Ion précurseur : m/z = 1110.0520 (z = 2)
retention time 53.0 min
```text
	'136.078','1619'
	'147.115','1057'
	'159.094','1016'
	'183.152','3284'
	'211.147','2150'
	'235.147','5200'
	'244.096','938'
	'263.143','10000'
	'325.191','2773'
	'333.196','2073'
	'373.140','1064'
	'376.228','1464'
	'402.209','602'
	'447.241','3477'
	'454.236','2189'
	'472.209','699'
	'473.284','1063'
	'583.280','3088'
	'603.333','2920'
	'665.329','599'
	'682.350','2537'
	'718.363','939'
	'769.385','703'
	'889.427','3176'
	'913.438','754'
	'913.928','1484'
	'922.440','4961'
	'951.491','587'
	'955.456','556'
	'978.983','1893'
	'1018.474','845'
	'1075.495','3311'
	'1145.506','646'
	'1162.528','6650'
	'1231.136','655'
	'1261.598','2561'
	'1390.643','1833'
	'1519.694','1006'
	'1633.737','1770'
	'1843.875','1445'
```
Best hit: VYLPINEEVSGEGNDGVNWK
How sure: high, 99%
Modifications: none | Elemental formula: C98H147N25O34 | Precursor mass error: +15.9 ppm | Share of listed intensity explained: 96% | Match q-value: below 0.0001 | Source protein: Uncharacterized protein (CKN69_01125, A0A7Z8G6S8) | Organism: Carnobacterium divergens
Peak assignments: b2+ 263.14, y11+ 1162.53, a2+ 235.15, y17++ 922.44, y3+ 447.24, y10+ 1075.50, int. LP-CO 183.15, y8+ 889.43, int. PINEE 583.28, y5+ 603.33, int. PIN 325.19, y12+ 1261.60, int. PINEEV 682.35, int. PINE 454.24, int. LP 211.15, y2+ 333.20, y18++ 978.98, y13+ 1390.64, y15+ 1633.74, imm Y 136.08, y17-NH3++ 913.93, b3+ 376.23, y17+ 1843.88, int. NEE 373.14, b4+ 473.28, y1+ 147.12, imm W 159.09, y14+ 1519.69, y6+ 718.36, int. NE 244.10, y9+ 1018.47, y17-H2O++ 913.44, int. NEEV 472.21, y11-NH3+ 1145.51

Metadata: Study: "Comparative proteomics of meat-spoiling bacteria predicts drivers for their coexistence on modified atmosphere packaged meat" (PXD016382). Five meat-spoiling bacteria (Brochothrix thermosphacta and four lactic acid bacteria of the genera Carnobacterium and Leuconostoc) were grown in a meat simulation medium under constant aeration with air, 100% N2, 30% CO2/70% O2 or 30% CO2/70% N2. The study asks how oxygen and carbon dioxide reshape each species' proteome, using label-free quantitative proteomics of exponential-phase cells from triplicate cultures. The sample: material: bacterial cells; medium: meat simulation medium; time: exponential growth phase. Proteins were cut into peptides with trypsin. Setup: Q Exactive HF-X, HCD.